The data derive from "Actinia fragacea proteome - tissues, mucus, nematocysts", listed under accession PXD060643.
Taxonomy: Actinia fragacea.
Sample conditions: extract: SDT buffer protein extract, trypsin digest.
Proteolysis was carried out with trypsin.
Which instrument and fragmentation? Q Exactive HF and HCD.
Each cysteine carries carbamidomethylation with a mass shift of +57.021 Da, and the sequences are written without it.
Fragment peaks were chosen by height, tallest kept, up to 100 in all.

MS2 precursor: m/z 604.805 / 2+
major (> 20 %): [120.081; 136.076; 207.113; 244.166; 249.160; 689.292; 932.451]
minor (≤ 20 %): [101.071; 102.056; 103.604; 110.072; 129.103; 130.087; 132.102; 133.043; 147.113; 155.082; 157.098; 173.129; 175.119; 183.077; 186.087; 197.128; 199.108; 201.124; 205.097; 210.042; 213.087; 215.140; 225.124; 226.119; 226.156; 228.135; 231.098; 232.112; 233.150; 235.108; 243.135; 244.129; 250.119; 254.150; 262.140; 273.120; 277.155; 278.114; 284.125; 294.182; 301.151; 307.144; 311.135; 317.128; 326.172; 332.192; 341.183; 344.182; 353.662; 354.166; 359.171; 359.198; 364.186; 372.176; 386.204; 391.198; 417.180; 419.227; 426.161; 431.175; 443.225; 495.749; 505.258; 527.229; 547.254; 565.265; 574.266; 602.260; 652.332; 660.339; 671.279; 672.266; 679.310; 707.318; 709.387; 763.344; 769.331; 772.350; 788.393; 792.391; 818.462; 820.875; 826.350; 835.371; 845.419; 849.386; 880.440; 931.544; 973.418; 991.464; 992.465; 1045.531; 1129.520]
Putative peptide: YISGQLGMDPK [almost certain, 99%]
Modified residues: none
Molecular formula: C53H85N13O17S
Monoisotopic mass: 1207.5907 Da
Share of listed intensity explained: 53%
Cleavages seen: 8 of 10
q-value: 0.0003
From protein: 2-iminobutanoate/2-iminopropanoate deaminase-like isoform X2 (LOC116288938, A0A6P8HGF7)
Observed mass: 1207.595 Da
Peptide ends: one end was not made by the enzyme
Order not shown by the fragments: G7-D9
Fragment ions: 249.160 = a2+ | 136.076 = immonium Y | 244.166 = y2+ | 932.451 = y9+ | 129.103 = y1-H2O+ | 277.155 = b2+ | 273.120 = internal SGQ | 547.254 = y5+ | 147.113 = y1+ | 660.339 = y6+ | 417.180 = internal LGMD | 226.156 = y2-H2O+ | 386.204 = internal ISGQ | 845.419 = y8+ | 101.071 = immonium Q | 130.087 = y1-NH3+ | 201.124 = internal IS | 186.087 = internal GQ | 173.129 = internal IS-CO | 1045.531 = y10+ | 213.087 = internal DP | 364.186 = b3+ | 341.183 = y3-H2O+ | 788.393 = y7+